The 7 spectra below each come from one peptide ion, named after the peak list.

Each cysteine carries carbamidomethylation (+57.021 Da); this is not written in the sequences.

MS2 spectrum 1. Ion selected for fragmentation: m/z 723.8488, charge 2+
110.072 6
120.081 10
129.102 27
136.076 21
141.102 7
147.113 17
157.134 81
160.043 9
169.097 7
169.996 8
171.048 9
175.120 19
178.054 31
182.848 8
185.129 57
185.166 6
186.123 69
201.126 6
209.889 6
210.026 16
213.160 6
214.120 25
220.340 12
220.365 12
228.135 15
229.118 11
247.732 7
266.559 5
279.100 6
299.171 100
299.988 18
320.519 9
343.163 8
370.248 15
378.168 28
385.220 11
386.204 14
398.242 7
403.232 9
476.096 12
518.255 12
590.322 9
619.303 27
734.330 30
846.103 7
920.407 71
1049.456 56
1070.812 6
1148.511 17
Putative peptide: ALNVEWDTDQQK
Reliability: 99%
Close rivals: n/a
Peak identities: 129.102: y_1-18, 147.113: y_1, 157.134: a_2, 185.129: b_2, 186.123: NV-28 internal, 214.120: NV internal, 228.135: LN internal, 229.118: VE internal, 299.171: b_3, 343.163: NVE internal, 385.220: y_3-18, 386.204: y_3-17, 398.242: b_4, 403.232: y_3, 518.255: y_4, 619.303: y_5, 734.330: y_6, 920.407: y_7, 1049.456: y_8, 1148.511: y_9

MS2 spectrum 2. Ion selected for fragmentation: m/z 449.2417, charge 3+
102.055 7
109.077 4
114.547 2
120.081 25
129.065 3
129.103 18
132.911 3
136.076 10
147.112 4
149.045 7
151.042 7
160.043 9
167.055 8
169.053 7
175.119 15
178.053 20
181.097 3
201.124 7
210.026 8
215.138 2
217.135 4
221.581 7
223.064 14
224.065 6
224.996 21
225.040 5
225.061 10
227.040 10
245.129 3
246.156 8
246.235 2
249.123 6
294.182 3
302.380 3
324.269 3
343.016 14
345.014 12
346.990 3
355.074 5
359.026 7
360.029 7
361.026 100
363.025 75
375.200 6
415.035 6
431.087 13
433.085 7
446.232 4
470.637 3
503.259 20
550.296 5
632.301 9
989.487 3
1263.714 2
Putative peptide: LDKPFLEGAEAR
Reliability: 99%
Close rivals: n/a
Peak identities: 102.055: imm(E), 120.081: imm(F), 175.119: y_1, 201.124: a_2, 246.156: y_2, 375.200: y_3, 446.232: y_4, 503.259: y_5, 550.296: y_10-18^2+, 632.301: y_6

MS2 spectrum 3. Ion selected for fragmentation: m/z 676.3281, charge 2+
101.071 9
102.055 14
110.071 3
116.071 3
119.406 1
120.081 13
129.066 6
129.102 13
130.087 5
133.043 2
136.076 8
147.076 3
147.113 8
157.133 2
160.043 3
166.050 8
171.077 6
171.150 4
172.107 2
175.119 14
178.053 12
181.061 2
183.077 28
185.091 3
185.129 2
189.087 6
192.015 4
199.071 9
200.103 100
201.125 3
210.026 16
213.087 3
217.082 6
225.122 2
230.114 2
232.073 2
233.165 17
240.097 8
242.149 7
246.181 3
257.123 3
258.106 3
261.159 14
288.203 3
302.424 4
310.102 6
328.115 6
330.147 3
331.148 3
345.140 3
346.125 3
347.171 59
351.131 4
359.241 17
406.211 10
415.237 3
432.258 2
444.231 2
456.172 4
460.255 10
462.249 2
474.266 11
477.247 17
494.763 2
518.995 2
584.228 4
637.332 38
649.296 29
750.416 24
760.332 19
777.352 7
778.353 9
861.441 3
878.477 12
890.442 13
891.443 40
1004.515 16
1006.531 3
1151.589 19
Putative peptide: ESEQQIYDALR
Reliability: 99%
Close rivals: n/a
Peak identities: 101.071: imm(Q), 102.055: a_1, 136.076: imm(Y), 175.119: y_1, 189.087: a_2, 199.071: b_2-18, 217.082: b_2, 288.203: y_2, 328.115: b_3-18, 345.140: SEQ internal, 346.125: b_3, 359.241: y_3, 456.172: b_4-18, 474.266: y_4, 494.763: y_8-18^2+, 584.228: b_5-18, 637.332: y_5, 750.416: y_6, 861.441: y_7-17, 878.477: y_7, 1006.531: y_8

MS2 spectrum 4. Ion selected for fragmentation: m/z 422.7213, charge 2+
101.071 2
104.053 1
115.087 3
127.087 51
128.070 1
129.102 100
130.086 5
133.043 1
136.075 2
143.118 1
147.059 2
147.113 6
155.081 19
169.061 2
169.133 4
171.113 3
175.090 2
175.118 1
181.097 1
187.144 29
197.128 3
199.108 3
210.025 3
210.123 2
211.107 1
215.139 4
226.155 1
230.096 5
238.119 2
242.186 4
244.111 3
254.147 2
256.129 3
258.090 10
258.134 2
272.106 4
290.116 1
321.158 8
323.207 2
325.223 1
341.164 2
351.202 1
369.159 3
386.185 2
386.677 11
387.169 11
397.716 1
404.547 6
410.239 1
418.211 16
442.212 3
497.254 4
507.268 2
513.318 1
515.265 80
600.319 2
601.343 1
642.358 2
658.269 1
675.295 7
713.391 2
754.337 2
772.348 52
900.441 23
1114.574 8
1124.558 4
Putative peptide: MAEAIGPR
Reliability: 90%
Close rivals: n/a
Peak identities: 104.053: imm(M), 175.090: a_2, 175.118: y_1, 513.318: y_5, 642.358: y_6, 713.391: y_7

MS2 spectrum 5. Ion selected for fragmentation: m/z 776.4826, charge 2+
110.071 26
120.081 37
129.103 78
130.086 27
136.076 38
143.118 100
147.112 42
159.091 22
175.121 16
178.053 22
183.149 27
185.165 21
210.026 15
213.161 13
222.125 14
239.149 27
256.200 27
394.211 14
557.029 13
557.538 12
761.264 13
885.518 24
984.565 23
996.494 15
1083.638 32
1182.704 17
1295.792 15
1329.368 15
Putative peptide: KQIVVVAENLLGLR
Reliability: 90%
Close rivals: n/a
Peak identities: 175.121: y_1, 239.149: b_2-18, 885.518: y_8, 984.565: y_9, 1083.638: y_10, 1182.704: y_11, 1295.792: y_12

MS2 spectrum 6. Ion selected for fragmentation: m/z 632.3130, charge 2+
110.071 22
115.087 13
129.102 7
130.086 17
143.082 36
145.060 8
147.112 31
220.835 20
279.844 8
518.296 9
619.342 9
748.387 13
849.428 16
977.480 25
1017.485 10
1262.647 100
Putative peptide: AAGSGATETGQSVK
Reliability: 99%
Close rivals: n/a
Peak identities: 115.087: a_2, 129.102: y_1-18, 130.086: y_1-17, 143.082: b_2, 145.060: GS internal, 147.112: y_1, 518.296: y_5, 619.342: y_6, 748.387: y_7, 849.428: y_8, 977.480: y_10

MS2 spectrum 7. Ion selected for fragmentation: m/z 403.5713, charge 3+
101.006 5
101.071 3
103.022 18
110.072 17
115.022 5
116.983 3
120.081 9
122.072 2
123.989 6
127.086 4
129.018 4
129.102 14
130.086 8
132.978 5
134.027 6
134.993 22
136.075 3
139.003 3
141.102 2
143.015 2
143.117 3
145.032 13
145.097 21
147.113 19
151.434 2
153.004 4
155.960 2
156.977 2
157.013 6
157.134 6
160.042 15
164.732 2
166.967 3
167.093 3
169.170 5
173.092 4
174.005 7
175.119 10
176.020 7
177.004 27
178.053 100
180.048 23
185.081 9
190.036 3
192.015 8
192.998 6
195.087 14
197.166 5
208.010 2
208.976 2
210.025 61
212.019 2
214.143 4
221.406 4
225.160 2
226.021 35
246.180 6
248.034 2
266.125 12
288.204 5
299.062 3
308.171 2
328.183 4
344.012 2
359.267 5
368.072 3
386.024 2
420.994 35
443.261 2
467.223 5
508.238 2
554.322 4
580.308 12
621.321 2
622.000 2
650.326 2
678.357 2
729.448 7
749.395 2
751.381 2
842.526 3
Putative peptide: TAGHLGVDVLVK
Reliability: 90%
Close rivals: n/a
Peak identities: 110.072: imm(H), 129.102: y_1-18, 130.086: y_1-17, 145.097: a_2, 147.113: y_1, 173.092: b_2, 246.180: y_2, 359.267: y_3, 554.322: y_11^2+, 729.448: y_7, 751.381: b_8, 842.526: y_8

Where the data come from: Protease for the digest: trypsin. These spectra were measured on Orbitrap Fusion. Fragment peaks have been charge-reduced to 1+ wherever their charge could be determined.